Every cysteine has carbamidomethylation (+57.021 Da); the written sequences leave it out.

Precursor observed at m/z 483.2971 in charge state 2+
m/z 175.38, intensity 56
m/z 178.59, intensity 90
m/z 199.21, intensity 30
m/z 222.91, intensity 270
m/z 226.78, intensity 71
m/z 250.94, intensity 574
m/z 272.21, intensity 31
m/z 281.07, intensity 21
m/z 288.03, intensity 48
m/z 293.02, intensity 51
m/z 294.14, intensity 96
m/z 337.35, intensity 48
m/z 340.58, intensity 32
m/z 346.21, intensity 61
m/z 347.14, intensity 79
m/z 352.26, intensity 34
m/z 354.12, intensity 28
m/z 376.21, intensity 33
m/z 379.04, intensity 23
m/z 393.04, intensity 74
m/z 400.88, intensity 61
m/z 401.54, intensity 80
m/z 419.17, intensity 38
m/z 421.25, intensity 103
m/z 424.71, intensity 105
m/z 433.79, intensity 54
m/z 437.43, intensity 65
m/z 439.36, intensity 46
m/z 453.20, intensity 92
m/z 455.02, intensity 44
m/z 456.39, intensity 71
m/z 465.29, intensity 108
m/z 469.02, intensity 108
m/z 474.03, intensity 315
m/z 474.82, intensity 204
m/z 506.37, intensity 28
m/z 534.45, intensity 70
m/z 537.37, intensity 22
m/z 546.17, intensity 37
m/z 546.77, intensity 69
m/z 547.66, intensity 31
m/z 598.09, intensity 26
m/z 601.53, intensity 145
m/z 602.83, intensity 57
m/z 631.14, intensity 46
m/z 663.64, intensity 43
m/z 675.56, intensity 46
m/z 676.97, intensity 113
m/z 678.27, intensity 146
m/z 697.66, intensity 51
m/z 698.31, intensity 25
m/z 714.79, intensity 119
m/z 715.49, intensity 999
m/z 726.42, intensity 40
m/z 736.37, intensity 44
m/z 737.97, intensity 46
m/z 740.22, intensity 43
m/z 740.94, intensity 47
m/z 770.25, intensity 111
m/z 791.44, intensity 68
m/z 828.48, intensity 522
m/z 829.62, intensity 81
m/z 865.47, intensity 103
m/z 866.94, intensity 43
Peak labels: 250.94 b2, 347.14 b3-H2O, 401.54 y3, 474.03 p-H2O^2+, 601.53 y5, 678.27 b6, 715.49 y6, 791.44 b7, 828.48 y7, 829.62 y7 iso1
Top candidate: HLNSLIIR (99%)
Chemical formula: C43H76N14O11
Calculated mass: 964.5818 Da
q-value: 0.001
Precursor neutral mass: 964.580 Da

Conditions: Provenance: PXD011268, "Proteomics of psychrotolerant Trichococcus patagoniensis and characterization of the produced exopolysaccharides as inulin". Sample species: Trichococcus patagoniensis. The study examines cold adaptation in the psychrotolerant bacterium Trichococcus patagoniensis, which grows best at 30 °C but can grow below 0 °C and produces exopolysaccharide in the cold. Proteomes of cells grown at 0 °C and 30 °C were compared in quadruplicate cultures. Each sample was split into 4 gel slices, and the exopolysaccharide was characterised. Conditions of this sample: strain: DSM 18806T; material: cells; treatment: growth at 30 °C; extract: French press lysate, in-gel tryptic digest; fraction: gel slice b. Proteolysis was carried out with trypsin. Note that the data were acquired on LTQ Orbitrap with CID fragmentation. Fragments were measured at unit resolution, so match them within 0.5 m/z.